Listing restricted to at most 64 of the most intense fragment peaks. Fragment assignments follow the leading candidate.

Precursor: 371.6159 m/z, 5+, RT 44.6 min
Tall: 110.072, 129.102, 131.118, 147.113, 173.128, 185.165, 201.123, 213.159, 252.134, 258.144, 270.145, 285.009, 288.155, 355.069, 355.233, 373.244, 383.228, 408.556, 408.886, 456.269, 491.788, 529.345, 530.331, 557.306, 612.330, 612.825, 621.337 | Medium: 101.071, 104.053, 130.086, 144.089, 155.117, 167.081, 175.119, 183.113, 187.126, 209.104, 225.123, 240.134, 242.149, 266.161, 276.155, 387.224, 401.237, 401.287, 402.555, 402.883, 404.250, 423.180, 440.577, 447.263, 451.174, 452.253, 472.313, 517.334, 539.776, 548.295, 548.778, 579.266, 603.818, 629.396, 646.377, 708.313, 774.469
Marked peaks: y1 +K (147.113), y2 +E (276.155), y3 +K (404.250), y4 +I (517.334), y5 +E (646.377), y6 +K (774.469), y7++ +H (456.269), y8++ +A (491.788), y9++ +M (557.306), y10++ +Q (621.337), y11+++ +I (452.253), b2 +LS (201.123), b3 +S (288.155), b4 +L (401.237), y1-H2O (129.102), y1-NH3 (130.086), y2-H2O (258.144), y3-NH3 (387.224), y7-H2O++ (447.263), y10-H2O++ (612.330), y10-NH3++ (612.825), b2-H2O (183.113), b3-H2O (270.145), b4-H2O (383.228), a2 (173.128), a4 (373.244), internal-LV-CO (185.165), internal-AH (209.104), internal-LV (213.159), internal-IQ (242.149), internal-HK (266.161), imm. Q (101.071), imm. M (104.053), imm. H (110.072)
Candidate: LSSLVIQMAHKEIKEK (0.99)
Formula: C82H144N22O24S | Mass error: -0.7 ppm | Protein: A-kinase anchor protein 4 (AKAP4, Q5JQC9) | Protein positions: 224-239 | Neutral mass: 1853.043 Da

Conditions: Organism: Homo sapiens. Digestion: trypsin. Tandem mass spectra were obtained by HCD.